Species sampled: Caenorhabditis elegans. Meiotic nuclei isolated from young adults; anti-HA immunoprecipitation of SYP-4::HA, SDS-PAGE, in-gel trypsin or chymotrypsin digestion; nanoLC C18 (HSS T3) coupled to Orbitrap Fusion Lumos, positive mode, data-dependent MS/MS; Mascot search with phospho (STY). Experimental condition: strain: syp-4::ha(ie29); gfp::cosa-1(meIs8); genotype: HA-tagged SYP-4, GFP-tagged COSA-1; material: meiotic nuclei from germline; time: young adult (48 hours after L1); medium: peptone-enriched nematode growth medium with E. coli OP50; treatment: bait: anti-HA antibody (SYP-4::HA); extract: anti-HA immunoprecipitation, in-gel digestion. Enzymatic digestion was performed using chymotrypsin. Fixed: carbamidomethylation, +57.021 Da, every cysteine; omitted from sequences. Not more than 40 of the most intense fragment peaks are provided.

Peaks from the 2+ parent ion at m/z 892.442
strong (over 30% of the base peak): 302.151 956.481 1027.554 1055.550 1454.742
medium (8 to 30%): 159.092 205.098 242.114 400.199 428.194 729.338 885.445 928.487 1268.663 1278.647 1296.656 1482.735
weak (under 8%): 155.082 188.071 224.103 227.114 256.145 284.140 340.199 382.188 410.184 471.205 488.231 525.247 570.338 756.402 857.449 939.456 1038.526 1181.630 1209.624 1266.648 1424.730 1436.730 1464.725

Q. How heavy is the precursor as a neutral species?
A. (m/z − 1.00728) × 2 = 1782.869 Da.

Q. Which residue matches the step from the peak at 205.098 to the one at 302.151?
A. Difference 97.053, in line with proline (P) (residue mass 97.053).

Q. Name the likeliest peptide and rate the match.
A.
1) SRIVNGEEAVPGSWPW: secure

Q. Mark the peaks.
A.
mz,ion
155.08,internal PG
159.09,imm. W
205.10,y1
224.10,internal PGS-H2O
227.11,b2-NH3
242.11,internal PGS
284.14,y2-H2O
302.15,y2
340.20,b3-NH3
428.19,internal PGSW
488.23,y3
525.25,internal PGSWP
570.34,b5
729.34,y6
756.40,b7
857.45,a8
885.45,b8
928.49,a9
939.46,b9-NH3
956.48,b9
1027.55,a10
1038.53,b10-NH3
1055.55,b10
1181.63,a12
1209.62,b12
1268.66,a13
1278.65,b13-H2O
1296.66,b13
1454.74,a14
1464.73,b14-H2O
1482.74,b14